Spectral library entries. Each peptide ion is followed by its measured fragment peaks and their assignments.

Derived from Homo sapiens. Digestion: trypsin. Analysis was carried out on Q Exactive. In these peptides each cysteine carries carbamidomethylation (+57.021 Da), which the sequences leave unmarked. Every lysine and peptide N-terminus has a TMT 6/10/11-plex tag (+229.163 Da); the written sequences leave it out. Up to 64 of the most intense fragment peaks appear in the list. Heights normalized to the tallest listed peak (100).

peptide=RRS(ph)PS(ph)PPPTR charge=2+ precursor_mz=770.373
112.087 12 Imm-R-17
157.108 5 y(1)-18
173.149 6
175.119 21 y(1)
230.170 7 cleaved tag
313.187 8
344.249 17
386.271 17 b(1)
403.299 10
410.240 28
438.257 7
452.262 5 y(4)-18
453.244 13 y(4)-17
465.313 8
470.271 11 y(4)
482.340 9
483.324 5
486.784 8
500.349 18
507.292 19
542.371 13 b(2)
549.315 16 y(5)-18
550.297 10 y(5)-17
567.324 81 y(5)
585.834 5
594.375 10
594.839 6
603.351 8
611.393 13 b(3)-98
630.375 7
633.869 6
642.380 14
642.873 39
649.885 6
651.385 100
654.878 6
655.371 11
660.390 58
663.391 7
663.883 44
672.396 51
672.888 45
681.401 53
690.408 5
700.374 6
712.870 10
721.383 22 parent-98^2
730.390 9
733.399 24 y(7)-98
751.409 13
760.443 11
777.468 13
778.452 18
785.396 6
795.477 23
802.421 10
820.427 11
858.416 6
875.441 20 b(5)-98
1157.613 6
1173.636 6
1175.641 10
1187.681 6
1216.659 9
Est. probability: 0.99

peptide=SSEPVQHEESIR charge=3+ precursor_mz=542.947
110.071 44 Imm-H
112.087 3 Imm-R-17
115.086 2
116.071 4
158.092 9 y(1)-17
169.133 7 internal-PV-28
173.092 2
173.128 5 internal-SI-28
175.119 26 y(1)
176.082 2
176.160 3
188.159 3
197.128 5 internal-PV
201.087 5
201.123 3 internal-SI
211.009 3
220.119 3
221.103 11
230.170 13 cleaved tag
239.113 3 internal-HE-28
248.114 4
249.098 15 internal-HE-18
267.108 7 internal-HE
271.176 4 y(2)-17
288.203 3 y(2)
303.177 2
317.202 10 b(1)
328.113 4 internal-EES-18
346.124 2 internal-EES
375.234 12 y(3)
378.140 8 internal-HEE-18
385.693 4 y(6)^2
386.223 6 b(2)-18
396.151 2 internal-HEE
404.233 21 b(2)
431.236 3
465.173 2
485.254 3
486.265 3 y(4)-18
502.272 4
503.265 2
504.277 18 y(4)
505.281 31 a(3)
507.183 3
515.266 4 b(3)-18
532.275 3
533.276 100 b(3)
576.203 2
594.215 3
615.309 5 y(5)-18
630.329 18 b(4)
633.319 24 y(5)
642.330 2
660.342 10
701.402 14 a(5)
729.397 15 b(5)
746.422 3
753.357 3 y(6)-17
770.378 19 y(6)
829.459 3 a(6)
857.455 7 b(6)
880.425 3 y(7)-18
881.409 9 y(7)-17
898.437 8 y(7)
Est. probability: 0.99

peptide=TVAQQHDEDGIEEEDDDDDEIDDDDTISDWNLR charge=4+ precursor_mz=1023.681
110.071 37 Imm-H
159.091 24 Imm-W
175.119 64 y(1)
175.156 11
181.060 9
185.055 20 internal-SD-18
187.143 10
203.066 15 internal-SD
217.081 10 internal-DT
229.118 13 internal-ID
230.170 38 cleaved tag
231.060 36 internal-DD
241.081 18
245.076 25 internal-DE
288.202 16 y(2)
314.097 11
329.133 11
331.217 18 b(1)
346.087 28 internal-DDD
364.125 9
376.275 24
385.219 10 y(3)-17
402.246 17 y(3)
430.285 26 b(2)
447.752 9 b(6)^2
457.120 9
461.114 19 internal-DDDD
496.753 15 b(7)-17^2
501.323 26 b(3)
505.265 59 b(7)^2
569.789 36 b(8)^2
588.324 95 y(4)
618.790 13 b(9)-17^2
627.300 26 b(9)^2
629.238 10
629.381 35 b(4)
641.817 9
646.406 9
655.810 84 b(10)^2
667.269 11
689.350 11
698.356 28
703.349 28 y(5)
712.355 23 b(11)^2
729.442 12 a(5)
757.438 55 b(5)
776.874 19 b(12)^2
777.375 32 b(12)^2+i
790.381 100 y(6)
841.396 18 b(13)^2
859.457 10
894.498 25 b(6)
898.305 9
903.469 26 y(7)
1004.515 23 y(8)
1010.514 10
1119.542 9 y(9)
1253.594 16 b(9)
1349.593 16 y(11)
1464.613 15 y(12)
1465.629 16 y(12)+i
1859.330 9
2728.075 10
4193.778 12
Est. probability: 0.99

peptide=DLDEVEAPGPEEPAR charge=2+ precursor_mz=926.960
110.071 10
115.086 6
123.728 8
141.102 9 internal-AP-28
141.496 6
157.108 7 y(1)-18
158.092 7 y(1)-17
169.096 8 internal-AP
171.075 7
175.119 50 y(1)
176.159 15
186.123 7
188.159 21
227.103 15 internal-PE
230.170 100 cleaved tag
239.672 8
269.894 7
273.213 13
323.135 7
326.182 17 y(3)-17
335.171 10
343.208 41 y(3)
345.197 41 b(1)
350.274 7
356.145 10 internal-PEE
366.242 7
381.175 17 internal-PGPE
393.232 20
394.236 21
416.234 9
426.235 7
430.286 13 a(2)
430.352 7
447.023 7
454.243 7 y(4)-18
458.281 11 b(2)
472.251 11 y(4)
510.221 12 internal-PGPEE
524.274 11
525.277 17
555.490 6
573.307 57 b(3)
596.314 9
674.356 8 a(4)
675.356 10
695.328 12
702.348 41 b(4)
773.425 9 a(5)
801.421 22 b(5)
852.421 12 y(8)
853.424 13
902.467 7 a(6)
923.454 16 y(9)
930.458 31 b(6)
1001.493 18 b(7)
1280.599 8 y(12)
1281.618 9
1403.925 7
1433.117 8
1582.941 7
1696.791 9
1700.727 7
1752.666 7
Est. probability: 0.99

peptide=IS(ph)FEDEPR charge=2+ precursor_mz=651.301
110.071 5
112.086 5 Imm-R-17
115.086 7
116.070 4
120.081 9 Imm-F
140.081 9
158.092 12 y(1)-17
167.081 8
169.133 3
173.149 5
175.119 43 y(1)
175.156 4
186.153 5
198.076 4
199.107 3 internal-EP-28
209.092 3 internal-EP-18
212.139 5
213.086 3
227.102 4 internal-EP
230.170 61 cleaved tag
235.107 3
245.076 3 internal-ED
245.180 4
248.180 46
254.161 6 y(2)-18
255.145 22 y(2)-17
272.171 100 y(2)
315.259 17 a(1)
343.254 14 b(1)
366.176 3
376.275 14
383.203 7 y(3)-18
401.213 12 y(3)
412.275 11 b(2)-98
430.286 5
433.298 4
516.242 6 y(4)
531.348 7
553.291 3
559.343 7 b(3)-98
602.313 11 parent-98^2
611.318 17
660.394 3
684.377 3
688.387 7 b(4)-98
706.398 4
731.429 4
780.437 3
792.351 4 y(6)
803.412 34 b(5)-98
821.422 17
861.374 5 y(7)-98
904.459 8
922.471 3
932.455 9 b(6)-98
950.466 5
974.450 3
1031.475 3
1046.495 4
1047.498 5
1048.501 8
1049.499 11
1066.511 3
1067.512 4
Est. probability: 0.99

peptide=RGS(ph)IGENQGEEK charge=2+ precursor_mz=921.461
112.087 7 Imm-R-17
155.125 5
157.108 4
158.092 9
173.149 7
175.119 25
175.156 6
186.152 6
199.155 5
230.170 61 cleaved tag
259.140 7
276.166 24
302.145 15
330.176 24
344.249 15
351.112 7
376.275 22 y(1)
386.271 9 b(1)
402.219 5
460.230 11
478.240 39
505.317 9 y(2)
512.314 15 b(3)-98
562.262 4
597.404 6
625.398 5 b(4)-98
627.341 10
661.849 7
674.347 5
682.858 9
691.383 10 y(4)
783.465 6
811.462 6 b(6)-98
855.446 5
858.474 5
862.427 4
863.468 12
863.958 28
872.472 100 parent-98^2
881.477 43
925.503 4 b(7)-98
1014.054 12
1050.554 12
1051.559 13
1069.565 5
1089.554 4
1119.547 7 y(8)
1148.538 5
1211.632 5
1219.610 5
1239.628 4 b(10)-98
1340.670 6
1358.674 6 y(11)-98
1368.670 5 b(11)-98
1386.677 11
1403.708 5
1569.791 5
1571.791 9
1586.818 7
1587.812 8
1588.824 14
1589.817 21
1605.822 4
1606.829 6
Est. probability: 0.99